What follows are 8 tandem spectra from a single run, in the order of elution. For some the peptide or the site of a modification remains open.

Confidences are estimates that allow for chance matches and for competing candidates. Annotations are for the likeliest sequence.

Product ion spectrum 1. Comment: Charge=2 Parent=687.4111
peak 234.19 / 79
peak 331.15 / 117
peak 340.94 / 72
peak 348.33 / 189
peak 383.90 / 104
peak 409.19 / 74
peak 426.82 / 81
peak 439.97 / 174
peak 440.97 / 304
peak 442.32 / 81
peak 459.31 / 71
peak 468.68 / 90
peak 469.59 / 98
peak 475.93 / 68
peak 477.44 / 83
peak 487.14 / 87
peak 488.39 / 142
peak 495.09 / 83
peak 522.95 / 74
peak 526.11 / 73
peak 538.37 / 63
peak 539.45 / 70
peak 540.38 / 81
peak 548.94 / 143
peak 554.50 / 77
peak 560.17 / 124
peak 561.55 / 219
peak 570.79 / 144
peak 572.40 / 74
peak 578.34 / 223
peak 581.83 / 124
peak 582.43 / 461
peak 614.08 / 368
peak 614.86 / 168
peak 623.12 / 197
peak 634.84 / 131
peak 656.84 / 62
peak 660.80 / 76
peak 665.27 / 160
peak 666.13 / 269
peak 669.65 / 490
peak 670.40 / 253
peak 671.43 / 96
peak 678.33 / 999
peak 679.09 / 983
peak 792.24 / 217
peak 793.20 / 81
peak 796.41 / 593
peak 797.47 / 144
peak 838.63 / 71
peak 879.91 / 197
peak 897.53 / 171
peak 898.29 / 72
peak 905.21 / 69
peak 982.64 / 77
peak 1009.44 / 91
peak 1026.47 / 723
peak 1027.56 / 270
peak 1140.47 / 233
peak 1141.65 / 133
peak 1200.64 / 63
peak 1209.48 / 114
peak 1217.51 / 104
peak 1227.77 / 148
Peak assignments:
mz,ion
678.33,prec-H2O++
1026.47,b9
796.41,b7
582.43,b5
1027.56,b9 M+1
1140.47,b10
578.34,y5
792.24,y7
348.33,y3
897.53,b8
665.27,b6-H2O
1227.77,b11
570.79,b10++
797.47,b7 M+1
1141.65,b10 M+1
560.17,y5-H2O
331.15,y3-NH3
1217.51,y11
1009.44,b9-NH3
793.20,y7 M+1
234.19,y2
554.50,a5
459.31,y4-H2O
1200.64,y11-NH3
Proposed peptides:
1) RKAIITLTENSK | 99%
Matched intensity: 48%; Residues whose order the peaks leave open: K2-I5, T6-L7

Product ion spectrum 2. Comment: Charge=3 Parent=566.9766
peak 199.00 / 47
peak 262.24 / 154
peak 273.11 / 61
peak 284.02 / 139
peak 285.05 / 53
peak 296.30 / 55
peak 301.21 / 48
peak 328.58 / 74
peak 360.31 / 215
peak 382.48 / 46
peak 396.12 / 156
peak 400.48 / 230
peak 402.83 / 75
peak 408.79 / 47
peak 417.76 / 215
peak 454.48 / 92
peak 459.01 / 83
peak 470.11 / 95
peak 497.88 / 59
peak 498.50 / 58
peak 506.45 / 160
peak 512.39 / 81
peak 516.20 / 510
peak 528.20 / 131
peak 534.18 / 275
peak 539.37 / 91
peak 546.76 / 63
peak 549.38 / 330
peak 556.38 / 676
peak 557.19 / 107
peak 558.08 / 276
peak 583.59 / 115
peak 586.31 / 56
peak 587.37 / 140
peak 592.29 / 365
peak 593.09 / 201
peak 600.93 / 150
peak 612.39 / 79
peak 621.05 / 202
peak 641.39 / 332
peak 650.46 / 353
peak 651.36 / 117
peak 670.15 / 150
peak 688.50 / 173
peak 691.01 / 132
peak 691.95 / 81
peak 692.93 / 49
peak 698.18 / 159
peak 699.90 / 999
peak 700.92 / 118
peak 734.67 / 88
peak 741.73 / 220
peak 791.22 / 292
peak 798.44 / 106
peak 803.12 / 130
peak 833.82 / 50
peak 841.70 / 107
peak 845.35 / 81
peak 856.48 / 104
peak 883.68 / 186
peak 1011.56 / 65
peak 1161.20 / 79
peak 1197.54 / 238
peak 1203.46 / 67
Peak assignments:
mz,ion
699.90,y14++
516.20,y5
592.29,b11++
650.46,y13++
400.48,b3
360.31,y3
621.05,b12++
688.50,y7
506.45,b9++
600.93,y12++
587.37,y6
691.01,y14-H2O++
583.59,b11-H2O++
459.01,y9++
328.58,b5++
1011.56,b9
273.11,a2
301.21,b2
Proposed peptides:
1) YHVVRGALDTAGVANR | 99%
Matched intensity: 39%; Residues whose order the peaks leave open: Y1-H2, G6-A7, L8-D9, A14-R16

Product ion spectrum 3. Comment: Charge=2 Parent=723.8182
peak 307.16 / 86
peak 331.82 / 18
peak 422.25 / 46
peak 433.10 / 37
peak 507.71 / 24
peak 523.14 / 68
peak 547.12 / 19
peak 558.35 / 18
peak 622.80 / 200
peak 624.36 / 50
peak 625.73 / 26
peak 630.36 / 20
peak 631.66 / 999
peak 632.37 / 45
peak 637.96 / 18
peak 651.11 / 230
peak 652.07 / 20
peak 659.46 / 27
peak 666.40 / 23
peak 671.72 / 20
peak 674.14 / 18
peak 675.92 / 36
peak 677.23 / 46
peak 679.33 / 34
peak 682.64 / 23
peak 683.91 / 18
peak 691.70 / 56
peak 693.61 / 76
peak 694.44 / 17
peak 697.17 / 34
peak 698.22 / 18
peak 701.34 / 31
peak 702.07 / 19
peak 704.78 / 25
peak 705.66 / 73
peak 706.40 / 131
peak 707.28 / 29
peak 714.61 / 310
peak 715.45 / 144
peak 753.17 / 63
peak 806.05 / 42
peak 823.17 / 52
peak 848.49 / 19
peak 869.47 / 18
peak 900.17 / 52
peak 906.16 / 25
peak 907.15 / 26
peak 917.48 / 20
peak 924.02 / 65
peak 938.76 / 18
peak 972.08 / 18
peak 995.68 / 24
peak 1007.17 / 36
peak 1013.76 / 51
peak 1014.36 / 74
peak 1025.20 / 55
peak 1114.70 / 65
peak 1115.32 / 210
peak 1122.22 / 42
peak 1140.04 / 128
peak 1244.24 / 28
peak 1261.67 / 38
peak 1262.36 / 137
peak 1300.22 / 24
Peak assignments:
mz,ion
631.66,y10++
714.61,prec-H2O++
1115.32,y9
622.80,y10-H2O++
1262.36,y10
307.16,y2
1014.36,y8
523.14,y4
753.17,y6
1025.20,b9
900.17,y7
823.17,b7
677.23,b6-NH3
1122.22,b10-H2O
433.10,b4
1244.24,y10-H2O
907.15,b8-NH3
906.16,b8-H2O
1300.22,b11
507.71,y8++
Proposed peptides:
1) AIFTNM[Oxidation]ETTDC[Carbamidomethyl]K | 99%
Matched intensity: 57%; Residues whose order the peaks leave open: A1-I2

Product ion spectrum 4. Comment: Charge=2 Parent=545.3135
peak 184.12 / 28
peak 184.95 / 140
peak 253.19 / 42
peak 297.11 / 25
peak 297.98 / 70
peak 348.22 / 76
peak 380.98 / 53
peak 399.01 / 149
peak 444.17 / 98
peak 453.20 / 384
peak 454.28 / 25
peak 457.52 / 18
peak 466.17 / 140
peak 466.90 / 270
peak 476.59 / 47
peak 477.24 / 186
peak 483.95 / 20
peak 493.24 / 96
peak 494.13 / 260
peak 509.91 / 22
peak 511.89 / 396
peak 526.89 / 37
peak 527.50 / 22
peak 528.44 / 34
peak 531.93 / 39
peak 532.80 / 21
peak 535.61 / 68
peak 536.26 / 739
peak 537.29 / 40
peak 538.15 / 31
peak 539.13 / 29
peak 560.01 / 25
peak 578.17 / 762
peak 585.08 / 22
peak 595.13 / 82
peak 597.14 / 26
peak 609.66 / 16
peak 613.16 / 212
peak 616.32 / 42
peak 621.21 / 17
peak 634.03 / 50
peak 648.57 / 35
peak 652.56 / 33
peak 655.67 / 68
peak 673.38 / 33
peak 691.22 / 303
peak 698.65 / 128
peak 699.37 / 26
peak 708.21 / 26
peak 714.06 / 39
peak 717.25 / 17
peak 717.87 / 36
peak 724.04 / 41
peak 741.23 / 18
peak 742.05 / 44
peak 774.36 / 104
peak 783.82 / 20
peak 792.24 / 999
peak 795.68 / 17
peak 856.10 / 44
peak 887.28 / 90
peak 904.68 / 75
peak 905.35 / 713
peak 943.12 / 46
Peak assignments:
mz,ion
792.24,y7
578.17,y5
536.26,prec-H2O++
905.35,y8
453.20,y8++
691.22,y6
494.13,b5-H2O
613.16,b6
477.24,y4
399.01,b4
184.95,b2
774.36,y7-H2O
444.17,y8-H2O++
887.28,y8-H2O
595.13,b6-H2O
348.22,y3
297.98,b3
380.98,b4-H2O
560.01,y5-H2O
Proposed peptides:
1) AIITLTENSK | 99%
Matched intensity: 70%; Residues whose order the peaks leave open: A1-I2, N8-K10

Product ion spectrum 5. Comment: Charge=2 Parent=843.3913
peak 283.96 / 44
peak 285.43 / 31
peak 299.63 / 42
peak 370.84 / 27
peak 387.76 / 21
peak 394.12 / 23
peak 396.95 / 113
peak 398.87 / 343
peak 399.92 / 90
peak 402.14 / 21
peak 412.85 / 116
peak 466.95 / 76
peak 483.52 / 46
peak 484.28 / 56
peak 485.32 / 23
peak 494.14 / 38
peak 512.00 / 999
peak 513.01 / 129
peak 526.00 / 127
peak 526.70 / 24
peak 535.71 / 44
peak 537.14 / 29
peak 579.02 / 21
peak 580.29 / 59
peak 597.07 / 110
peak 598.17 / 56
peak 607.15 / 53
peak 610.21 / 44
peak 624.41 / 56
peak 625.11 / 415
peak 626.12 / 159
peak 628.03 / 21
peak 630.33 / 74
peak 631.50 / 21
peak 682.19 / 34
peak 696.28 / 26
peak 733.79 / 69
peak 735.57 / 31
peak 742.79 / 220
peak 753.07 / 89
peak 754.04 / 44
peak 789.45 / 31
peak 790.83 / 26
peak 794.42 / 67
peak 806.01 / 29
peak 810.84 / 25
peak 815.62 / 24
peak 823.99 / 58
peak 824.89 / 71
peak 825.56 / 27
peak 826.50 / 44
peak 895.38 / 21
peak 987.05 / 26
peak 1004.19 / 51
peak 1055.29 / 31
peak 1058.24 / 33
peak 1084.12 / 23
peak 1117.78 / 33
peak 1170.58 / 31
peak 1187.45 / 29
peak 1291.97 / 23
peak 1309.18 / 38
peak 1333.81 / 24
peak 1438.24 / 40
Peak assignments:
mz,ion
742.79,y13++
610.21,b6-H2O
682.19,y6
1170.58,y10-NH3
1187.45,y10
895.38,y8
Proposed peptides:
1) SNPEAEYNVSAFETK | 90%
Matched intensity: 8%; Residues whose order the peaks leave open: S1-N2, P3-A5, E6-Y7, N8-V9, S10-K15

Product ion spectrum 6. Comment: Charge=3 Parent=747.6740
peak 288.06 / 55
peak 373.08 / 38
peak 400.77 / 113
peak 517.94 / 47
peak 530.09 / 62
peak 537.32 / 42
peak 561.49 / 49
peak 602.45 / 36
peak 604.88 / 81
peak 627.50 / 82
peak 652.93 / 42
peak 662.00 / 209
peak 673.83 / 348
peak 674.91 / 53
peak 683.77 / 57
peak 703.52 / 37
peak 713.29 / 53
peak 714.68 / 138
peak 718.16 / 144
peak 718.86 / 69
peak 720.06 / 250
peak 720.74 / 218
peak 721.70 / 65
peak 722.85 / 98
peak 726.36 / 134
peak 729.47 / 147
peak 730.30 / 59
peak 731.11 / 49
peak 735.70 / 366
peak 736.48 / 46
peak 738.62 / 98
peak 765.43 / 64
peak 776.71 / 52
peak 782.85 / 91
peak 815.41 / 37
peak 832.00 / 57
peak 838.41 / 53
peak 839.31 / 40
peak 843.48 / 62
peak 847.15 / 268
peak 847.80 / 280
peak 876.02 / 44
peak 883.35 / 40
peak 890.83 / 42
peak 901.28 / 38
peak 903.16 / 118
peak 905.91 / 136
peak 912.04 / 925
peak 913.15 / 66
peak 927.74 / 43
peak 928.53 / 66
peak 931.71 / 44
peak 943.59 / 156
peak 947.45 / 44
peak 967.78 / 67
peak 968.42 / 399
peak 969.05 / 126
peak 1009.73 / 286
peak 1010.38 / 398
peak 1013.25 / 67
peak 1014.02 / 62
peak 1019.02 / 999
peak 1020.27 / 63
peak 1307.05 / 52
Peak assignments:
mz,ion
1019.02,y18++
912.04,y16++
968.42,y17++
673.83,y18-H2O+++
847.80,y15++
662.00,y12++
718.16,y13++
782.85,y14++
604.88,y11++
288.06,b3-H2O
876.02,b15++
Proposed peptides:
1) GM[Oxidation]TLEEEINSSNEHYLSSGK | 99%
Matched intensity: 42%; Residues whose order the peaks leave open: G1-M2, S10-Y15, L16-K20

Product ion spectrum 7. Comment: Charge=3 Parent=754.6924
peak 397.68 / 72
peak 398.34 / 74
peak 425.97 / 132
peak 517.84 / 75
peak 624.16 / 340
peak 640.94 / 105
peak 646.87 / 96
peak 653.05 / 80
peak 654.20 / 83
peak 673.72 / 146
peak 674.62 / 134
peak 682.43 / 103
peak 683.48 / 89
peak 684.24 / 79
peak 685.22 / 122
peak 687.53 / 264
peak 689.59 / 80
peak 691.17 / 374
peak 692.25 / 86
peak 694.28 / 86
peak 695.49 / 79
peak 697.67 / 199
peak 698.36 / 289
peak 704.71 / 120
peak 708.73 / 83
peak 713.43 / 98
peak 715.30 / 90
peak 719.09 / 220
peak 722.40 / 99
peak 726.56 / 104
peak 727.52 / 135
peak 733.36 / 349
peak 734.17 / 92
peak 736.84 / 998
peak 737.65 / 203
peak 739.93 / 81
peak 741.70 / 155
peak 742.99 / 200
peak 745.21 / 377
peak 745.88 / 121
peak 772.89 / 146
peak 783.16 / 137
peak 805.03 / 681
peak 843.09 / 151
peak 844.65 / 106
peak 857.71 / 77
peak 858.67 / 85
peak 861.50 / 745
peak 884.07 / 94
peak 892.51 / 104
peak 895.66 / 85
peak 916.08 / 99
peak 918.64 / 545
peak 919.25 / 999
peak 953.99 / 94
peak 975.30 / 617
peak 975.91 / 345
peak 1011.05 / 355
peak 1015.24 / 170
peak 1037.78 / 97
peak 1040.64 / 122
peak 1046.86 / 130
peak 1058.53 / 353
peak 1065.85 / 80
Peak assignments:
mz,ion
861.50,y16++
805.03,y15++
975.30,y18++
918.64,y17++
1011.05,y19++
1058.53,b21++
624.16,y12++
698.36,y6
719.09,b14++
673.72,y13++
783.16,b16++
1046.86,y20++
517.84,y10++
398.34,a5
Proposed peptides:
1) GLAALDIDM[Oxidation]VNVHAAGGSEMM[Oxidation]K | 60%
2) GLAALDIDM[Oxidation]VNVHAAGGSEM[Oxidation]MK | 40%

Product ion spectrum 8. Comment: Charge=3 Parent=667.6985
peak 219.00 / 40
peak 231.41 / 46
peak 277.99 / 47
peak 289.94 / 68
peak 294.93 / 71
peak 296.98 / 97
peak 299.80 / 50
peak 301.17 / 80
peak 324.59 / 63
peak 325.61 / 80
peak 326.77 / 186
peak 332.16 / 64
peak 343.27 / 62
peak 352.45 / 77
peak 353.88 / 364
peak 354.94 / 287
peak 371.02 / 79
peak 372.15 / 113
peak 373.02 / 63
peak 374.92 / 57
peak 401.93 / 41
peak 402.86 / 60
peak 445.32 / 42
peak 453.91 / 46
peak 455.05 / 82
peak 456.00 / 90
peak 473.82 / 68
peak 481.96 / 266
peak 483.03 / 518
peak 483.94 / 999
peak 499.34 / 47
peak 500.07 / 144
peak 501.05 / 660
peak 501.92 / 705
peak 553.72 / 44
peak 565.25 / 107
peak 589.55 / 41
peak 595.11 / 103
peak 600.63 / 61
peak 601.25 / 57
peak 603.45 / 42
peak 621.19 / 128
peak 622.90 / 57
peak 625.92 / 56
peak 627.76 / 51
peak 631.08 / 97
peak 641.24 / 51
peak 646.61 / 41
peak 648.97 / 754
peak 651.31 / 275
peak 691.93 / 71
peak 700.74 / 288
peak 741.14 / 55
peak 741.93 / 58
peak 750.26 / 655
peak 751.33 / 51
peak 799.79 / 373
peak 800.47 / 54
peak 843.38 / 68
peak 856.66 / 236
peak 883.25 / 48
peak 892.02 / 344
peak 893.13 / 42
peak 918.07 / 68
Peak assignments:
mz,ion
501.05,y15+++
750.26,y15++
799.79,y16++
892.02,y18++
700.74,y14++
651.31,y13++
856.66,y17++
565.25,y11++
595.11,y18+++
325.61,y10+++
301.17,b6++
601.25,b6
622.90,y12++
219.00,b2
Proposed peptides:
1) FAALVVVGDRNGHVGFGTGK | 90%
Matched intensity: 33%; Residues whose order the peaks leave open: F1-A2, N11-K20

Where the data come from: Sample origin: Trichococcus patagoniensis. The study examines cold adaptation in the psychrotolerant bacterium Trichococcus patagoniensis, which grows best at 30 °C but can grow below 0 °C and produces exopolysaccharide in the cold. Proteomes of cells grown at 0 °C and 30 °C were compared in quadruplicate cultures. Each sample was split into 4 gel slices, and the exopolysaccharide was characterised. Sample details: strain: DSM 18806T; material: cells; treatment: growth at 0 °C; extract: French press lysate, in-gel tryptic digest; fraction: gel slice d. Proteins were cut into peptides with trypsin. Tandem mass spectra were obtained on LTQ Orbitrap by means of CID fragmentation. Fragment masses are of low resolution, good to about 0.5 m/z.